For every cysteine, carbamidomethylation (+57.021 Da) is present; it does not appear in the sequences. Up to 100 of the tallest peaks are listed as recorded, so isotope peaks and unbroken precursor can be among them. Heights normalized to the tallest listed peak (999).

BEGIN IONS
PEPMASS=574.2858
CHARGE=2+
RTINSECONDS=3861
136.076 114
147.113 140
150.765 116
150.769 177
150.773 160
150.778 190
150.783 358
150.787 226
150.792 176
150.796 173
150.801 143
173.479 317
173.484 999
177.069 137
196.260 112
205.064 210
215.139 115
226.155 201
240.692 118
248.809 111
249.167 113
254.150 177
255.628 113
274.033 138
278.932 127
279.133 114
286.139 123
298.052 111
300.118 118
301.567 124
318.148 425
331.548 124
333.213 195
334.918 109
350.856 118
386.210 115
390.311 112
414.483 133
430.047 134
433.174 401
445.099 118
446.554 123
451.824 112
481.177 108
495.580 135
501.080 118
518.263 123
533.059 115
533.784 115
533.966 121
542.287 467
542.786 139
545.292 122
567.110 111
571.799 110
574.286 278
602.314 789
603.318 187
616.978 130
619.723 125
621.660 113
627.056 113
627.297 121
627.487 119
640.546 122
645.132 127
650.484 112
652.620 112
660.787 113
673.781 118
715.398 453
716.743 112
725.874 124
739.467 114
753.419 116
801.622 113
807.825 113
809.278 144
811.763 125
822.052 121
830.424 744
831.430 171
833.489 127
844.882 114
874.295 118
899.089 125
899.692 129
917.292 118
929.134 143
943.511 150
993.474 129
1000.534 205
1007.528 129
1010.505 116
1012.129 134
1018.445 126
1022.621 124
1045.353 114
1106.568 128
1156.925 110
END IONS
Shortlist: {"M[Oxidation]GLDIGPDSVK": "confident, 99%"}
Modifications: oxidation on M1 | Chemical formula: C48H82N12O18S | Calculated monoisotopic mass: 1146.5591 Da | Precursor mass error: -1.8 ppm | Precursor neutral mass: 1146.557 Da | Cleavage: one end was not made by the enzyme
Matched peaks: 147.11 (y1), 177.07 (a2), 205.06 (b2), 254.15 (b3-64), 286.14 (internal GLD), 300.12 (internal PDS), 318.15 (b3), 333.21 (y3), 433.17 (b4), 542.29 (prec-64^2+), 542.79 (prec-64^2+ M+1), 545.29 (y5), 574.29 (prec^2+), 602.31 (y6), 603.32 (y6 M+1), 715.40 (y7), 830.42 (y8), 831.43 (y8 M+1), 943.51 (y9), 1000.53 (y10)

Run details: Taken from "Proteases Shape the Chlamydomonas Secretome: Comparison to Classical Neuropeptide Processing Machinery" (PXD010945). Sample: Chlamydomonas reinhardtii. Conditions of this sample: material: soluble secretome of mating gametes; extract: SDS-PAGE gel slice, tryptic digest. Proteins were cut into peptides with trypsin. Instrument and fragmentation method: Orbitrap Fusion, HCD.